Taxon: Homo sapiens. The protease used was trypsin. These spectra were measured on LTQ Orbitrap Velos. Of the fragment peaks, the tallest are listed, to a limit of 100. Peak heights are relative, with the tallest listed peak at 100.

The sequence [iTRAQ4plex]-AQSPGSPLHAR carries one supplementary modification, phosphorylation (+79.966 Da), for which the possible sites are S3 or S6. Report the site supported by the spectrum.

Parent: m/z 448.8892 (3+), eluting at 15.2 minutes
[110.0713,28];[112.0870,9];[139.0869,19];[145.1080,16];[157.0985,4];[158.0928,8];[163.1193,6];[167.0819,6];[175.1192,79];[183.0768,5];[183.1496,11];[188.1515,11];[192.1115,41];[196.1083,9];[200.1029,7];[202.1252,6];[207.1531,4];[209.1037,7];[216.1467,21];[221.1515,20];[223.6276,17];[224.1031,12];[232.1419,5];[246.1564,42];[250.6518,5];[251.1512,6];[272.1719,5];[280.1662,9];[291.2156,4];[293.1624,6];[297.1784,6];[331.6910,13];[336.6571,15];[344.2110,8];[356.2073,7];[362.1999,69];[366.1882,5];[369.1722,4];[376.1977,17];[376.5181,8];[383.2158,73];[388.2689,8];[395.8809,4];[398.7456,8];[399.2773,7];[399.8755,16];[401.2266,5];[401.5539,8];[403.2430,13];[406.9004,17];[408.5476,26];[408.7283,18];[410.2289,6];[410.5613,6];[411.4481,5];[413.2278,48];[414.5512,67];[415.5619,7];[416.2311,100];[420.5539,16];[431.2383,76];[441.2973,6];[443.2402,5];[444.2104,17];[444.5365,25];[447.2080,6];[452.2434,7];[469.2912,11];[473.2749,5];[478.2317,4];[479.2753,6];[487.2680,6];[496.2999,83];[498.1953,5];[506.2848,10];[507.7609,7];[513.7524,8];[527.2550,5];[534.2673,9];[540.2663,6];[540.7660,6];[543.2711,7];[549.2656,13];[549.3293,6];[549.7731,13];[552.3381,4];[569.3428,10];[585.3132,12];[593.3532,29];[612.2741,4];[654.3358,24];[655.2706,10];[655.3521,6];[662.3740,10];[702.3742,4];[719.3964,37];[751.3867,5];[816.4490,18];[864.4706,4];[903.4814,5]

The peptide is [iTRAQ4plex]-AQSPGS[Phospho]PLHAR; the site is S6. Fits S6, not S3: b3 at 431.2383 and b5 at 585.3132.

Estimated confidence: confident, 99%
Peak assignments: 416.2311 [precursor-H3PO4+++], 496.2999 [y4], 175.1192 [y1], 431.2383 [b3], 383.2158 [y3], 413.2278 [b3-H2O], 246.1564 [y2], 192.1115 [y3++], 719.3964 [y7-H3PO4], 593.3532 [y5], 110.0713 [imm. H], 654.3358 [b6-H3PO4], 216.1467 [b1], 816.4490 [y8-H3PO4], 408.7283 [y8-H3PO4++], 145.1080 [tag ion], 331.6910 [y6-H3PO4++], 403.2430 [a3], 585.3132 [b5], 188.1515 [a1], 662.3740 [y6-H3PO4], 112.0870 [imm. R-NH3], 158.0928 [y1-NH3], 209.1037 [internal HA], 452.2434 [y9-H3PO4++], 251.1512 [internal LH], 297.1784 [y5++], 479.2753 [y4-NH3], 903.4814 [y9-H3PO4], 366.1882 [y3-NH3], 751.3867 [b7-H3PO4], 864.4706 [b8-H3PO4]